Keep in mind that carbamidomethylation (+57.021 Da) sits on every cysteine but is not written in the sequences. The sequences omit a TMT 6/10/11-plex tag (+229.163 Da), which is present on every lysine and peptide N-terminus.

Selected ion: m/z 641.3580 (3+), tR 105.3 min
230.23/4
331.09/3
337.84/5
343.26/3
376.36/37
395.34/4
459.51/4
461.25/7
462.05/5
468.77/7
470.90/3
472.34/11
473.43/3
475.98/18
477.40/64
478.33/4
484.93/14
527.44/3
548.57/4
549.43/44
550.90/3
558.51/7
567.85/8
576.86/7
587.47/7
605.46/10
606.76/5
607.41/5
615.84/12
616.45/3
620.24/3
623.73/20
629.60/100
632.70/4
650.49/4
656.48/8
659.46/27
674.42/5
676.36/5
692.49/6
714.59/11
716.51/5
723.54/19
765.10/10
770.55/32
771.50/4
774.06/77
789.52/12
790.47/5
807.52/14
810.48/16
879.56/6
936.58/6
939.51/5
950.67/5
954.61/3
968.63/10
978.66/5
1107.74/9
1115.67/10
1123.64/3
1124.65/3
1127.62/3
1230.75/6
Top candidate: ALIENPTFDSQTK - 99%
PTMs: only the fixed ones; Elemental formula: C80[13C]8H142N18[15N]2O27; Theoretical neutral mass: 1921.0562 Da; Precursor mass error: -2.1 ppm; Bond coverage: 9 of 12; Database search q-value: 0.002; Protein: DNA topoisomerase 2-alpha (TOP2A, P11388); Taxon: Homo sapiens
Peak annotations: 376.36 = y1, 475.98 = b7-H2O(2+), 477.40 = y2, 478.33 = y2 isotope, 484.93 = b7(2+), 527.44 = b3, 549.43 = b8-H2O(2+), 558.51 = b8(2+), 567.85 = y8-H2O(2+), 576.86 = y8(2+), 587.47 = y3-H2O, 605.46 = y3, 615.84 = b9(2+), 650.49 = b10-H2O(2+), 656.48 = b4, 659.46 = b10(2+), 674.42 = y4-H2O, 692.49 = y4, 714.59 = b11-H2O(2+), 723.54 = b11(2+), 765.10 = b12-H2O(2+), 770.55 = b5, 771.50 = b5 isotope, 774.06 = b12(2+), 789.52 = y5-H2O, 807.52 = y5, 936.58 = y6-H2O, 950.67 = b7-H2O, 954.61 = y6, 968.63 = b7, 1115.67 = b8, 1230.75 = b9

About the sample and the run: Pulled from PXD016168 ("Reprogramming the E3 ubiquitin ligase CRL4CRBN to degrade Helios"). The sample was prepared from Homo sapiens. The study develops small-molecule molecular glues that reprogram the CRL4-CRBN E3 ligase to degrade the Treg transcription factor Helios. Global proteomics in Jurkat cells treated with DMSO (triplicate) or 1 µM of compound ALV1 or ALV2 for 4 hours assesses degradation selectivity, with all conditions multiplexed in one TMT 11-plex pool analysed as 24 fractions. The sample: run type: fraction series; strain: Jurkat; material: cells; health: T-cell acute lymphoblastic leukemia cell line; time: 4 hours; tmt channels: vehicle (DMSO) x3, ALV1 1 µM, ALV2 1 µM; fraction: 22. Proteins were digested with trypsin. Note that the data were acquired on Orbitrap Fusion Lumos with CID fragmentation. Fragments were measured at unit resolution, so match them within 0.5 m/z.